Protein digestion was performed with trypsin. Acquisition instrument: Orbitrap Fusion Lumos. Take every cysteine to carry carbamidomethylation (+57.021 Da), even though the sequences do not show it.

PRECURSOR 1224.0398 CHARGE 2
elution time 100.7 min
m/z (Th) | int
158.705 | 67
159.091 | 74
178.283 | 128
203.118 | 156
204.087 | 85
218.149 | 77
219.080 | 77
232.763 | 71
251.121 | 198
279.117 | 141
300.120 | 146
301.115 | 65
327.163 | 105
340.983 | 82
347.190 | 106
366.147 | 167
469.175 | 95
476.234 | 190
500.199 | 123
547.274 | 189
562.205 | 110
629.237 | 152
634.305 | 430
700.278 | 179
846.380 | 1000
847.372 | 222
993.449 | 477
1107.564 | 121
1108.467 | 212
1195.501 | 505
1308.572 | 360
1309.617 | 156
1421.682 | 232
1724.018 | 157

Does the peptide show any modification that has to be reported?
Modifications to report: none.

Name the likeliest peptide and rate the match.
FMSSSGGEGWILSDFPDSAEEAK
Match confidence: very high

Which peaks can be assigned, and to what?
159.091 W immonium; 218.149 y2; 219.080 int(MS); 251.121 a2; 279.117 b2; 300.120 int(PDS); 301.115 int(GGEG); 347.190 y3; 366.147 b3; 476.234 y4; 500.199 int(PDSAE); 547.274 y5; 629.237 int(PDSAEE); 634.305 y6; 846.380 y8; 993.449 y9; 1108.467 y10; 1195.501 y11; 1308.572 y12; 1421.682 y13

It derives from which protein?
Adenylate kinase 8 (g.17933, A0A1B6FAH0, Cuerna arida), residues 114 to 136.

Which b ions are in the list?
b2 and b3.

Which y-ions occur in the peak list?
y2, y3, y4, y5, y6, y8, y9, y10, y11, y12 and y13.